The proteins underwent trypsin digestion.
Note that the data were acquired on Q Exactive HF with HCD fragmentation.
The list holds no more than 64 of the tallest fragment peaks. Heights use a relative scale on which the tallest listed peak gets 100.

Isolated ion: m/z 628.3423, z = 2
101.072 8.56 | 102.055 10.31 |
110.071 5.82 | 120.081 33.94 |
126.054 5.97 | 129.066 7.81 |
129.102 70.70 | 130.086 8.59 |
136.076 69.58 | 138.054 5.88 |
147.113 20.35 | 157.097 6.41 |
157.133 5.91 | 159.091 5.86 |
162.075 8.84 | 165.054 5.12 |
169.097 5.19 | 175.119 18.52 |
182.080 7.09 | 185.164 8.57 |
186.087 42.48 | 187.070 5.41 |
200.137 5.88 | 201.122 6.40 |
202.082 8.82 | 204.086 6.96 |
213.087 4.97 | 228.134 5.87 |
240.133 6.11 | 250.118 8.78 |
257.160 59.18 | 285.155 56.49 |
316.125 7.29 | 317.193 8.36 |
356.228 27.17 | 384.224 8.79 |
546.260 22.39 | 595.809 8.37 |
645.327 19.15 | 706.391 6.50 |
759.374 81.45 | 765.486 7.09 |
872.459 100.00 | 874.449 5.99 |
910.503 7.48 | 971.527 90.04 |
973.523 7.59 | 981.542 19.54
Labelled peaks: a2 at 101.072; b2 at 129.066; int. GV-CO at 129.102; int. GV at 157.097; y1 at 175.119; b3 at 186.087; int. DA at 187.070; int. LN at 228.134; a4 at 257.160; b4 at 285.155; y3 at 317.193; a5 at 356.228; b5 at 384.224; y5 at 546.260; y6 at 645.327; y7 at 759.374; y8 at 872.459; y9 at 971.527
Proposed sequence: GAGVVLNVNDAAR
Confidence: high, 99%
Modified residues: none
Monoisotopic mass: 1254.6680 Da
Mass error: +1.6 ppm
Share of listed intensity explained: 66%
Cleavages seen: 9 of 12
Observed mass: 1254.670 Da
Residues the ladder does not order: G1-A2, N9-D10